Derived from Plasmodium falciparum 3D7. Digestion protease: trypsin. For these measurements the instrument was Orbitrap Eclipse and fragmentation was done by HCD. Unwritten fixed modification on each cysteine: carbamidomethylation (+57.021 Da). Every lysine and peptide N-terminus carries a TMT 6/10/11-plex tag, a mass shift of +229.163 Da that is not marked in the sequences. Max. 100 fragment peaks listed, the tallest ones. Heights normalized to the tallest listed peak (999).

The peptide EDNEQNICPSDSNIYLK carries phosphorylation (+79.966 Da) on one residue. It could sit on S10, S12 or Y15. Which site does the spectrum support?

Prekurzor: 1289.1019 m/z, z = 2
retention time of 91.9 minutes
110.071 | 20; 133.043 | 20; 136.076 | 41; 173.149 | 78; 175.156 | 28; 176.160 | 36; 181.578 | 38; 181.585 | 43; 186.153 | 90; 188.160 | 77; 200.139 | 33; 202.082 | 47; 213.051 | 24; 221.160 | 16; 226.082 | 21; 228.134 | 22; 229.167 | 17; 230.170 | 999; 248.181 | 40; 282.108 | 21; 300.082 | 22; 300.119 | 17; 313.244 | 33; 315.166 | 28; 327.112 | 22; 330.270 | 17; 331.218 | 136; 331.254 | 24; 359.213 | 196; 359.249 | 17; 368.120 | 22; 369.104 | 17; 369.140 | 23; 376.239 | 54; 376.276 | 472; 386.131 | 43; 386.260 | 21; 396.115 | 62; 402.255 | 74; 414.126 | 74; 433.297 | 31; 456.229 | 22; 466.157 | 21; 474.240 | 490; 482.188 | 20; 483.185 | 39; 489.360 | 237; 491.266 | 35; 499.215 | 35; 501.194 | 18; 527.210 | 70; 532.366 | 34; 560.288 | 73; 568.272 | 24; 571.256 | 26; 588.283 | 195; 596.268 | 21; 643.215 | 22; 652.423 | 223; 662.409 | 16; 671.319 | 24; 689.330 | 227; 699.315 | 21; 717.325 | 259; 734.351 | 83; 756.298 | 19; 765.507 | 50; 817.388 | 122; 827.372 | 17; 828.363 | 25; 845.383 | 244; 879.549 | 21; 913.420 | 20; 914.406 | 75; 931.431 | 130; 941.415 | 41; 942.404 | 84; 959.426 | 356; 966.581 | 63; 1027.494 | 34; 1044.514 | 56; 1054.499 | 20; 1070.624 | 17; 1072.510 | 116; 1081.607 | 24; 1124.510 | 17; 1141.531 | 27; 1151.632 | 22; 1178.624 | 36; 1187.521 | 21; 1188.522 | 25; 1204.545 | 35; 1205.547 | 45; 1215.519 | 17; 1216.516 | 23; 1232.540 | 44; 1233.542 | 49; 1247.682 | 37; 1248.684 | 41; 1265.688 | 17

Supporting ion data: y6 at 966.581 and y7 at 1081.607. Fit: S10, not S12. Judged by y3 at 652.423, y4 at 765.507 and y6 at 966.581, the fit is to S10 and not to Y15. Modified at S10: EDNEQNICPS[Phospho]DSNIYLK.

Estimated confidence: secure, 99%
Peak labels: [(376.276, "y1"), (489.360, "y2"), (652.423, "y3"), (765.507, "y4"), (879.549, "y5"), (966.581, "y6"), (1081.607, "y7"), (359.213, "b1"), (474.240, "b2"), (588.283, "b3"), (717.325, "b4"), (845.383, "b5"), (959.426, "b6"), (1072.510, "b7"), (1232.540, "b8"), (359.249, "y1-NH3"), (1247.682, "y9-H3PO4"), (456.229, "b2-H2O"), (571.256, "b3-NH3"), (699.315, "b4-H2O"), (827.372, "b5-H2O"), (828.363, "b5-NH3"), (941.415, "b6-H2O"), (942.404, "b6-NH3"), (1054.499, "b7-H2O"), (1215.519, "b8-NH3"), (331.218, "a1"), (560.288, "a3"), (689.330, "a4"), (817.388, "a5"), (931.431, "a6"), (1044.514, "a7"), (1204.545, "a8"), (200.139, "int. NI-CO"), (202.082, "int. SN"), (228.134, "int. NI"), (315.166, "int. SNI"), (133.043, "immonium C(cam)"), (136.076, "immonium Y"), (230.170, "tag ion"), (1205.547, "a8 iso1"), (1216.516, "b8-NH3 iso1"), (1233.542, "b8 iso1"), (1248.684, "y9-H3PO4 iso1")]